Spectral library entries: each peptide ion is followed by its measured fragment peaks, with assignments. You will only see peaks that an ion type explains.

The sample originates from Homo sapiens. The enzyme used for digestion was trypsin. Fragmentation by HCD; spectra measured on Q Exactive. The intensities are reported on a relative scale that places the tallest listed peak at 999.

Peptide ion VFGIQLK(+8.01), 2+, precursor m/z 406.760
{101.071, 53} [immonium Q]
{120.081, 999} [immonium F]
{137.116, 67} [y1-H2O]
{143.118, 60} [internal GI-CO]
{155.127, 44} [y1]
{171.113, 54} [internal GI]
{219.150, 294} [a2]
{242.150, 48} [internal IQ]
{247.144, 53} [b2]
{268.211, 82} [y2]
{299.173, 167} [internal GIQ]
{379.245, 66} [y3-NH3]
{396.271, 48} [y3]
{446.243, 35} [internal FGIQ]
{509.353, 37} [y4]
{566.378, 330} [y5]
{713.446, 267} [y6]
Match probability: 99%